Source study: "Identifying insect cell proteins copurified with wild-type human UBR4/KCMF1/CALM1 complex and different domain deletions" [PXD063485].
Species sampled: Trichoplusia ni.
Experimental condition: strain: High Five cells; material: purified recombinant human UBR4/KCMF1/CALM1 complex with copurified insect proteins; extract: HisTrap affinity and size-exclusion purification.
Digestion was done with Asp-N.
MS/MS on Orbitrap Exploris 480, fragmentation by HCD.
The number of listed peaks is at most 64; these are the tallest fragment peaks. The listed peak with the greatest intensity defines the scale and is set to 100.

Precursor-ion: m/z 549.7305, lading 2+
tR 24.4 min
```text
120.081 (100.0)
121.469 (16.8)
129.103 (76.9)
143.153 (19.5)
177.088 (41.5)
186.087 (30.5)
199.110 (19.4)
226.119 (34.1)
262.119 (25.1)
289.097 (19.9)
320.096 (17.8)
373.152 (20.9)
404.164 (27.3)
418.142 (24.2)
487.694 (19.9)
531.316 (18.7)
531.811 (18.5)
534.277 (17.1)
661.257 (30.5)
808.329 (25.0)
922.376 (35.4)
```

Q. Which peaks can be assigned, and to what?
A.
m/z 120.081: imm. F
m/z 177.088: y2+
m/z 186.087: internal NA
m/z 226.119: b2-H2O+
m/z 262.119: internal FN
m/z 289.097: internal C[Carbamidomethyl]Q
m/z 404.164: b3+
m/z 418.142: internal C[Carbamidomethyl]QE
m/z 661.257: b5+
m/z 808.329: b6+
m/z 922.376: b7+

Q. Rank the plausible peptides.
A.
* DKC[Carbamidomethyl]QEFNAS | confident, 99%

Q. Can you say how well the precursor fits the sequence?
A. With a calculated m/z of 549.7297, the error comes to +1.5 ppm.

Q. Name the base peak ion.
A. mz=120.081; ion=imm. F; description=the immonium ion of phenylalanine